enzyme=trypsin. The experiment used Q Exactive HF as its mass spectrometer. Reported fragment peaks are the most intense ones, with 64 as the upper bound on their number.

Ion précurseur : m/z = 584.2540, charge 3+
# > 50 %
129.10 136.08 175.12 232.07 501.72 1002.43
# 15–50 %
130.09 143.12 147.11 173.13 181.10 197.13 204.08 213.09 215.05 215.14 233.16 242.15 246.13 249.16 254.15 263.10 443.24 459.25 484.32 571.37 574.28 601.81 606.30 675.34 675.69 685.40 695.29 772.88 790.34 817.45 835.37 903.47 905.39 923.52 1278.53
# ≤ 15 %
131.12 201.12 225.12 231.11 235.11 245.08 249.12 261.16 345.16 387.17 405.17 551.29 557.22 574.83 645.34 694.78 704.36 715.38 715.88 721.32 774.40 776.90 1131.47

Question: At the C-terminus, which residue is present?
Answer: The residue is arginine (R).

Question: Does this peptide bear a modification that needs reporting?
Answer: Yes, report carbamidomethylation on C2.

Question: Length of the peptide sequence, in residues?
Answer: It has 14 residues.

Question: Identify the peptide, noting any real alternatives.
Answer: AC[Carbamidomethyl]IQFEPDSEDFHR, 0.99

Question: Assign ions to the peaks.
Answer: y1 (175.12), a2 (204.08), b2 (232.07), b3 (345.16), y6-NH3++ (387.17), QFE internal (405.17), y3 (459.25), y8++ (501.72), y11-NH3++ (695.29), y6 (790.34), y8 (1002.43), y9 (1131.47), y10 (1278.53)
Likely also present: IFAKDELVNDYNGPR (3+), giving b2 (261.16), y4 (443.24), y5 (606.30), b6 (704.36), y6 (721.32), b7 (817.45), y7 (835.37)